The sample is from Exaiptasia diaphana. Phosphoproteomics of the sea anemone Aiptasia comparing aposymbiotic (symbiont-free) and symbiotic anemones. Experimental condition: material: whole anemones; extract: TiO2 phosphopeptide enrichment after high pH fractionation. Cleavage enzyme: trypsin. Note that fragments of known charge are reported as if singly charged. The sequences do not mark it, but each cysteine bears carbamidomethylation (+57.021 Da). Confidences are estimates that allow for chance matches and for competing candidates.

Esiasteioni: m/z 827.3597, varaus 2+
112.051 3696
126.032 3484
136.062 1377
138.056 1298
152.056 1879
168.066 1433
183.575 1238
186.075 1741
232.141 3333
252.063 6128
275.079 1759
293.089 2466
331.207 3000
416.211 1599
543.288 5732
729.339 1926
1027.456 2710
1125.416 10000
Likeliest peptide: LTSNLGQDS(+79.97)DPDVGR, very likely, 90%
Modified residues: phosphorylation on S9; Chemical formula: C63H105N20O30P; Calculated monoisotopic mass: 1652.7043 Da; Explained intensity: 48%; Backbone bonds with an ion: 5 of 14; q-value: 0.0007; Protein: Kinesin motor domain-containing protein (A0A913YFG9); Protein positions: 1651-1665; Residues whose order the peaks leave open: L1-N4, G6-D10, P11-D12, G14-R15
Ions assigned:
- y2, 232.141
- y3, 331.207
- b4, 416.211
- y5, 543.288
- y10-H3PO4, 1027.456
- y10, 1125.416